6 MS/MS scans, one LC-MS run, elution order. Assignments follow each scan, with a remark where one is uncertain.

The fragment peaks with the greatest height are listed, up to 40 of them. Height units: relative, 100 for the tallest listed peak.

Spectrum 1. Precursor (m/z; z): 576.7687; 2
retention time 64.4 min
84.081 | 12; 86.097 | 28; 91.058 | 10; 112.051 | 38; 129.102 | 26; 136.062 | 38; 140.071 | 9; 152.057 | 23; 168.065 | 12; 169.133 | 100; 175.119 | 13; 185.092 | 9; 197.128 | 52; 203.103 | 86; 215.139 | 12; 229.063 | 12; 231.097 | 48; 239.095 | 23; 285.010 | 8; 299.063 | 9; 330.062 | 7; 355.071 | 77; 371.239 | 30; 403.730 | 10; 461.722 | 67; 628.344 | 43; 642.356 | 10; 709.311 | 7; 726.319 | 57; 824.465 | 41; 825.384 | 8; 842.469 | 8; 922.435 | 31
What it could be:
1. TEPVSTS[Phospho]PVR (75%)
2. TEPVS[Phospho]TSPVR (15%)
3. TEPVST[Phospho]SPVR (10%)
The peaks do not settle the modification site.
Protein: C2H2-type domain-containing protein (CELE_D2030.7, P90792)
Ions assigned for the leading candidate: 169.13 = internal PV-28, 175.12 = y1, 197.13 = internal PV, 203.10 = a2, 231.10 = b2, 371.24 = y3, 461.72 = y8(2+), 628.34 = y6-98, 726.32 = y6, 824.47 = y8-98, 825.38 = y7, 922.44 = y8

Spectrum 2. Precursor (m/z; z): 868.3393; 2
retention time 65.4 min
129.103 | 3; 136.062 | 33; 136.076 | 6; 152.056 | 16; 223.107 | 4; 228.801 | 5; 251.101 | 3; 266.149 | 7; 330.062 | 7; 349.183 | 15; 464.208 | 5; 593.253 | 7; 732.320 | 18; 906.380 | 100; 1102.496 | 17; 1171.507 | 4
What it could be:
1. YSSES[Phospho]PVPSEEDSSR (90%)
2. YSS[Phospho]ESPVPSEEDSSR (5%)
The peaks do not settle the modification site.
Molecular formula: C67H103N18O34P
Error: +1.1 ppm
Matched intensity: 72%
Protein: AO13 ankyrin (unc-44, Q17343)
Ions assigned for the leading candidate: 136.08 = immonium Y, 223.11 = a2, 251.10 = b2, 349.18 = y3, 464.21 = y4, 593.25 = y5, 732.32 = b7-98, 906.38 = y8, 1102.50 = y10, 1171.51 = y11-98

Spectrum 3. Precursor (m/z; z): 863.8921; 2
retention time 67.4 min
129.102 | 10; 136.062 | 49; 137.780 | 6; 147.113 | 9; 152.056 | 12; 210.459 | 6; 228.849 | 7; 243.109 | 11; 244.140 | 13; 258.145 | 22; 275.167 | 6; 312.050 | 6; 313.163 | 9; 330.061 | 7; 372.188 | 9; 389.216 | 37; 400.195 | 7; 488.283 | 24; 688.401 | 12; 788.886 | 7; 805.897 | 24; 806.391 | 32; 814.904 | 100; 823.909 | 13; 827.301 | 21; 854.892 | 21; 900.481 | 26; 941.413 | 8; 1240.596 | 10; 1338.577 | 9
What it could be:
1. RSS[Phospho]SNTNPDSLVNQK (55%)
2. RSSS[Phospho]NTNPDSLVNQK (25%)
3. RS[Phospho]SSNTNPDSLVNQK (10%)
4. RSSSNT[Phospho]NPDSLVNQK (5%)
The peaks do not settle the modification site.
Protein: Ras-associating domain-containing protein (lin-33, Q9TYQ5)
Ions assigned for the leading candidate: 129.10 = y1-18, 147.11 = y1, 243.11 = internal NQ, 244.14 = b2, 258.15 = y2-17, 275.17 = y2, 313.16 = b3-98, 372.19 = y3-17, 389.22 = y3, 400.20 = b4-98, 488.28 = y4, 688.40 = y6, 814.90 = prec-98(2+), 827.30 = b7, 854.89 = prec-18(2+), 900.48 = y8, 941.41 = b9-98, 1240.60 = b12-98, 1338.58 = b12

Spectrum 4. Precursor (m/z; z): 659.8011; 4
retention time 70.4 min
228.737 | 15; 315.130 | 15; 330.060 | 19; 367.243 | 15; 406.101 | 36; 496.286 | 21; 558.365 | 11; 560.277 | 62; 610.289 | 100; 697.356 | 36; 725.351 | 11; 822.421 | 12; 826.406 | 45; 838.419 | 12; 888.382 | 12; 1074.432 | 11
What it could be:
1. RPLESNENAENAENLDDS[Phospho]PVSKK (80%)
2. RPLESNENAENAENLDDSPVS[Phospho]KK (5%)
The peaks do not settle the modification site.
Protein: DZF domain-containing protein (zfr-1, E9RKC7)
Ions assigned for the leading candidate: 315.13 = internal ENA, 367.24 = b3, 496.29 = b4, 558.37 = y5, 697.36 = b6, 725.35 = y6, 826.41 = b7

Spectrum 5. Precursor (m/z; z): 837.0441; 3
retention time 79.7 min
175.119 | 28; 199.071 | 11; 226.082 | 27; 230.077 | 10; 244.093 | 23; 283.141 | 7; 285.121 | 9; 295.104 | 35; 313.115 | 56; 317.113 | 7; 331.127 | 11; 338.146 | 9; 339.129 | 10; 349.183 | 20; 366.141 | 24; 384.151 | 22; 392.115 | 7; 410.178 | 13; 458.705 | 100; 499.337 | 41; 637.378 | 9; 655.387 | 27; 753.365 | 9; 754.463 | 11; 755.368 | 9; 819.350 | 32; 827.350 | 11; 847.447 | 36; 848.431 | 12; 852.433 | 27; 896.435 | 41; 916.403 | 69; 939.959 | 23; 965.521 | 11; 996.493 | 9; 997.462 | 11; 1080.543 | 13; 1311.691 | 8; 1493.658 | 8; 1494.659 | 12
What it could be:
1. ENSANDSPANTNDVDIVSS[Phospho]PVKR (80%)
2. ENSANDSPANTNDVDIVS[Phospho]SPVKR (15%)
The peaks do not settle the modification site.
Protein: High mobility group protein hmg-12 (hmg-12, G5EDQ2)
Ions assigned for the leading candidate: 175.12 = y1, 226.08 = b2-18, 230.08 = internal ND, 244.09 = b2, 283.14 = internal PAN, 313.12 = b3-18, 331.13 = b3, 384.15 = b4-18, 499.34 = y4, 655.39 = y6-98, 753.37 = y6, 754.46 = y7-98, 755.37 = y13(2+), 847.45 = y16-98(2+), 852.43 = y7, 896.44 = y16(2+), 939.96 = y17(2+), 965.52 = y8, 997.46 = y18(2+), 1080.54 = y9

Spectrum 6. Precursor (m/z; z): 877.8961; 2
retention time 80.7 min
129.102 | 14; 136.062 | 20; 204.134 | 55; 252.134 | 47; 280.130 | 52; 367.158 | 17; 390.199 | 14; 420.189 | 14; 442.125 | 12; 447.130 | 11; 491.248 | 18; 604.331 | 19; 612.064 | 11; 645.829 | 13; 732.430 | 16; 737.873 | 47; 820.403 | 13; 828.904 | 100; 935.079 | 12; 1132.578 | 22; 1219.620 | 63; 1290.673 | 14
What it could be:
1. [Acetyl]-AS[Phospho]PSASADDVKLTADGK (99%)
Molecular formula: C69H116N19O32P
Error: +0.3 ppm
Matched intensity: 79%
Protein: Protein phosphatase inhibitor 2 (szy-2, Q9N537)
Ions assigned: 129.10 = y1-18, 204.13 = y2, 280.13 = b3-98, 367.16 = b4-98, 390.20 = y4, 447.13 = b4-18, 491.25 = y5, 604.33 = y6, 645.83 = y13(2+), 732.43 = y7, 737.87 = y15(2+), 828.90 = prec-98(2+), 1132.58 = y11, 1219.62 = y12, 1290.67 = y13

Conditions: Material from Caenorhabditis elegans was analysed. Conditions of this sample: material: whole animals, neuronal proteins labelled by TurboID; genotype: pkc-1(nj3) loss of function; pan-neuronal TurboID; time: young adult; extract: streptavidin-enriched proteins, phosphopeptides. The protein sample was treated with trypsin for digestion. Instrument and fragmentation method: Q Exactive HF, HCD.